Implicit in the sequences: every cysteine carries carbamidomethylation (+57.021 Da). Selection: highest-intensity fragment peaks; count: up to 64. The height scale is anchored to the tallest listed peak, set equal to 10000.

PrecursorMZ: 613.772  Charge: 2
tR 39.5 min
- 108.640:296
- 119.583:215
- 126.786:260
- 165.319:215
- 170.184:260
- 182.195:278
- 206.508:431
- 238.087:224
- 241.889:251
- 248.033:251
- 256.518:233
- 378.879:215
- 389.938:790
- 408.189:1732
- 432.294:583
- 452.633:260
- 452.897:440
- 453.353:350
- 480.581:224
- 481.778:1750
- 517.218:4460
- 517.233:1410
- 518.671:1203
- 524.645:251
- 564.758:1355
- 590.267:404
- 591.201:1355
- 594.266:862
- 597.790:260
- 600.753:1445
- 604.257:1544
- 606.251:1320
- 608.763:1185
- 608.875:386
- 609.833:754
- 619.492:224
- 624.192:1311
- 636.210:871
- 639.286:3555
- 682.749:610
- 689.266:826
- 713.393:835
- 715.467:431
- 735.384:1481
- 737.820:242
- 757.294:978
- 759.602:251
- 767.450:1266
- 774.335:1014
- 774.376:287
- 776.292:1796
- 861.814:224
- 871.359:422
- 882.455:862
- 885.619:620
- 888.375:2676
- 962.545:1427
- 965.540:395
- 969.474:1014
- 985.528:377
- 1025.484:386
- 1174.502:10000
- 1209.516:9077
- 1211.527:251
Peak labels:
517.218	y3 +VY(ph)R
774.335	y5 +WA
888.375	y6 +N
639.286	b5
757.294	y5-NH3
871.359	y6-NH3
Candidate peptides:
* (pyro)-QLNNWAVY(ph)R | very high
Elemental formula: C53H76N15O17P; Explained intensity: 18%; Bond coverage: 4 of 8; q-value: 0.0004; Protein: Structural maintenance of chromosomes flexible hinge domain-containing protein 1 (SMCHD1, A6NHR9); Organism: Homo sapiens

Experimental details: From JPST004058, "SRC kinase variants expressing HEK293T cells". Organism of origin: Homo sapiens. Sample conditions: strain: HEK293T; material: cell lysate; extract: TiO2 phosphopeptide enrichment. Peptides were generated by digestion with trypsin.